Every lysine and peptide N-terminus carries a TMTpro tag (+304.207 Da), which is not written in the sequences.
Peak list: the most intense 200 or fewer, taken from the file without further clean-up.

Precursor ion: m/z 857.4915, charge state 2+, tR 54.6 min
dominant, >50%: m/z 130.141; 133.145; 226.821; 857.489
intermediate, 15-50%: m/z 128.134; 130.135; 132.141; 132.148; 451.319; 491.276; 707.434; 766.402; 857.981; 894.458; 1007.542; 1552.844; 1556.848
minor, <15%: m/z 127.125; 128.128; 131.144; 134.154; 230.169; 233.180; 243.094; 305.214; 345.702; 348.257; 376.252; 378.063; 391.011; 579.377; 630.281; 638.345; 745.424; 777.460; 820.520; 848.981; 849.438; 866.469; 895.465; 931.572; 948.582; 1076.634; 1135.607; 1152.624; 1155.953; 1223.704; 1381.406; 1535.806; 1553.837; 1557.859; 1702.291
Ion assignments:
857.489,prec 2+
130.141,reporter ion
133.145,reporter ion
130.135,reporter ion
894.458,b5
491.276,b2
451.319,y1
132.148,reporter ion
1007.542,b6
766.402,b4
707.434,y3
132.141,reporter ion
128.134,reporter ion
579.377,y2
134.154,reporter ion
820.520,y4
127.125,reporter ion
131.144,reporter ion
128.128,reporter ion
305.214,intact tag
638.345,b3
1223.704,y7
376.252,b1
1135.607,b7
848.981,prec-NH3 2+
866.469,a5
1076.634,y6
948.582,y5
348.257,a1
895.465,b5 13C
Proposed peptide: ADFQQIQQK
Confidence: near certain, 99%
Other possibilities: nothing close
Modifications: only the fixed ones
Share of listed intensity explained: 71%
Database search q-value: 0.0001
Source protein: Adventurous gliding motility protein U (Bd2374, Q6MKL4)
Location: 541-549

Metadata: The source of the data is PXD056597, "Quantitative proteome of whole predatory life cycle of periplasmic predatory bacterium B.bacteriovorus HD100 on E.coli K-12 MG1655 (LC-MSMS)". The sample is from Bdellovibrio bacteriovorus HD100. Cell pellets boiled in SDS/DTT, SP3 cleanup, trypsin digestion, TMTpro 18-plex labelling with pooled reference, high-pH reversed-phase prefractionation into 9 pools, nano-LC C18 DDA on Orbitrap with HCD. Sample conditions: strain: HD100 and K-12 MG1655; material: cell pellet; genotype: wild type; medium: Ca/HEPES buffer. The protein sample was treated with trypsin for digestion. Data acquired on Orbitrap Fusion Lumos.